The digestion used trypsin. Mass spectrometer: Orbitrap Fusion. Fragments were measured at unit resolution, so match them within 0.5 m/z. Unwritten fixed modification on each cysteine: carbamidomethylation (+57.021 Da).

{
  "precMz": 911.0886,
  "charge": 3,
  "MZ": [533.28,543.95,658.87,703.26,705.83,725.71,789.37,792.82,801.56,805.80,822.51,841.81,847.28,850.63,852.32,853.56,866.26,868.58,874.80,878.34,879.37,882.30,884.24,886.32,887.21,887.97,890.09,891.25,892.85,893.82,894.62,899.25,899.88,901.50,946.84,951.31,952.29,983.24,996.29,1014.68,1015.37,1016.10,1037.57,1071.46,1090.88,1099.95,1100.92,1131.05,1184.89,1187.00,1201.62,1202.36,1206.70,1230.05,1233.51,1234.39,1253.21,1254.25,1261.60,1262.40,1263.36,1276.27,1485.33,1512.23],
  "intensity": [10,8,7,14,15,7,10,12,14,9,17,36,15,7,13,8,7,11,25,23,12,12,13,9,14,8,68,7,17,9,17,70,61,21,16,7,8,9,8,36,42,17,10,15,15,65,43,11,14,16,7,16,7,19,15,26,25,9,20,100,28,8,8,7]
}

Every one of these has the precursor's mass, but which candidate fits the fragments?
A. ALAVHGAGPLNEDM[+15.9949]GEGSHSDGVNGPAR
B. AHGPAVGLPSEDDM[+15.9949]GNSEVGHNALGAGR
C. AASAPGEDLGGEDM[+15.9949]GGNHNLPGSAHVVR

B
b and y ions matched in the spectrum: 6 for A, 19 for B and 5 for C.

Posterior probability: 98%
Peak annotations: b6 (533.28) | b8 (703.26) | b15²⁺ (725.71) | y26³⁺ (841.81) | y9 (852.32) | y10 (951.31) | y20²⁺ (1015.37) | b21²⁺ (1037.57) | y21²⁺ (1071.46) | y22²⁺ (1099.95) | b24²⁺ (1187.00) | y25²⁺ (1233.51) | y26-H2O²⁺ (1253.21) | y26²⁺ (1262.40)